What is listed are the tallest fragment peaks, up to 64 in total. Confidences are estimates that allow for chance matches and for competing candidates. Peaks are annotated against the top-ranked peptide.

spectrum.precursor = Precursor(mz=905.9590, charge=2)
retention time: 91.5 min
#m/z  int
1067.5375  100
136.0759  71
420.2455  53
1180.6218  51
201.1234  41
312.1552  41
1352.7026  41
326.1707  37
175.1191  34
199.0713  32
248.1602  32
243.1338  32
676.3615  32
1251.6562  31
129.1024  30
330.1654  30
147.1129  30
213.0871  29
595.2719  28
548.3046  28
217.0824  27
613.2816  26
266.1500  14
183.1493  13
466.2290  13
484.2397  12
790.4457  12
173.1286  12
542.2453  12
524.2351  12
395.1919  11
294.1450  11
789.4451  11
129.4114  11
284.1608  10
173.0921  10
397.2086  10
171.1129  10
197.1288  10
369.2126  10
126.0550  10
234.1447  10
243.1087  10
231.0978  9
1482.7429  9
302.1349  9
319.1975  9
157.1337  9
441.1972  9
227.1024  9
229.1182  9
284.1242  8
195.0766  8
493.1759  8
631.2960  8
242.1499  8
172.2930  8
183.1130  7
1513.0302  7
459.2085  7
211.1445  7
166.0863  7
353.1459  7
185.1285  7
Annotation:
147.1129	y1 +K
248.1602	y2 +T
319.1975	y3 +A
420.2455	y4 +T
548.3046	y5 +Q
676.3615	y6 +Q
789.4451	y7 +L
1067.5375	y9 +YD
1180.6218	y10 +L
1251.6562	y11 +A
1352.7026	y12 +T
217.0824	b2 +ES
330.1654	b3 +L
459.2085	b4 +E
631.2960	b6 +TA
129.1024	y1-18
199.0713	b2-18
312.1552	b3-18
441.1972	b4-18
542.2453	b5-18
613.2816	b6-18
157.1337	internal AL-28
173.0921	internal TA
173.1286	internal SL-28
183.1130	internal SL-18
185.1285	internal AL
201.1234	internal SL
213.0871	internal ET-18
229.1182	internal DL
231.0978	internal ET
242.1499	internal LQ
243.1338	internal LE
284.1242	internal ETA-18
302.1349	internal ETA
136.0759	immonium Y
Rank 1: ESLETALYDLQQTATK
Match probability: 99%
Mods: none; Elemental formula: C78H127N19O30; Theoretical neutral mass: 1809.8996 Da; Share of listed intensity explained: 72%; Cleavages seen: 13 of 15; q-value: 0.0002; Neutral mass: 1809.903 Da

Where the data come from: The enzyme used for digestion was trypsin. Instrument = Q Exactive.